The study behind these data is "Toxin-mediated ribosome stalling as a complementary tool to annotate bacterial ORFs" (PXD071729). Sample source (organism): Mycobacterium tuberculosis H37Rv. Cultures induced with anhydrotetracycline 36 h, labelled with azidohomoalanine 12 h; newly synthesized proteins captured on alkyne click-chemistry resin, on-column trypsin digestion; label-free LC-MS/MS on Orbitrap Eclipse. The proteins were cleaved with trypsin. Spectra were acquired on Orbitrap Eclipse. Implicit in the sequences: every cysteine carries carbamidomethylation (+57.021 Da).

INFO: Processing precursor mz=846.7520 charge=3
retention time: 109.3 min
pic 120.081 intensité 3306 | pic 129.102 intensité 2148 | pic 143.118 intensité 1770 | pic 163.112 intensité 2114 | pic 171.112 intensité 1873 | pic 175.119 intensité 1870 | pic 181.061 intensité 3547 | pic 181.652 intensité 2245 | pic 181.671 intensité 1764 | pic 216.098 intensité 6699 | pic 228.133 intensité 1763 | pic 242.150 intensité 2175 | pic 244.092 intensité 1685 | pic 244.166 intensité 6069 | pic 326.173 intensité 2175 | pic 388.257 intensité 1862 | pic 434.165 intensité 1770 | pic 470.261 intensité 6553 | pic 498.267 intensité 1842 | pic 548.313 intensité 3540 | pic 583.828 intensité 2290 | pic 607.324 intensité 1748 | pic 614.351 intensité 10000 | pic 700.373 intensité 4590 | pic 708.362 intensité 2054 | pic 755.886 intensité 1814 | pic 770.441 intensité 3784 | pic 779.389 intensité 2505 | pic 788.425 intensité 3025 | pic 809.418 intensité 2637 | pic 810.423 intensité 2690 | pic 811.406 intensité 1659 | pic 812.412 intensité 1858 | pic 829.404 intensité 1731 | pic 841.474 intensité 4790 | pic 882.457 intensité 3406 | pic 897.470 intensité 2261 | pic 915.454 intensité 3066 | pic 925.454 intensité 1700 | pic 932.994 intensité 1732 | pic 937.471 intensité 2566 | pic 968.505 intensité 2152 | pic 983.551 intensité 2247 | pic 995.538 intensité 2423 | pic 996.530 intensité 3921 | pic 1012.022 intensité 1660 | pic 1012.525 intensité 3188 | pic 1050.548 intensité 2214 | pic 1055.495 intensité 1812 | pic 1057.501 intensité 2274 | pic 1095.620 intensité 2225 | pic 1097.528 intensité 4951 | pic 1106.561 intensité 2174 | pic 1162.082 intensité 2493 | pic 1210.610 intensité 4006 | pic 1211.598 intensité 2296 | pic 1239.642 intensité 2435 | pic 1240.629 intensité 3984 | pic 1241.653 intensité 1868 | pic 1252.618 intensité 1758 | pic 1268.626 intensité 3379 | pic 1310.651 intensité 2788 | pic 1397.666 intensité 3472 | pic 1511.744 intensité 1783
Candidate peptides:
1. SQGNESAAVALLEW[+31.9898]LQTTHPEPK, highly likely
Modified residues: dioxidation on W14; Precursor error: -2.2 ppm; Intensity explained: 35%; Bonds covered: 16 of 22; From protein: ESX-1 secretion system protein EccA1 (eccA1, P9WPH9); Protein positions: 218-240; Neutral mass: 2537.234 Da
What each peak is: y2 at 244.17; y4 at 470.26; y5 at 607.32; y6 at 708.36; y7 at 809.42; y8 at 937.47; y9 at 1050.55; y10 at 1268.63; y11 at 1397.67; y12^2 at 755.89; y13^2 at 812.41; y15^2 at 897.47; y16^2 at 932.99; y17^2 at 968.51; y18^2 at 1012.02; y21^2 at 1162.08; b2 at 216.10; y1-H2O at 129.10; b13-H2O at 1252.62; internal AAV at 242.15; y7 iso1 at 810.42; y18^2 iso1 at 1012.53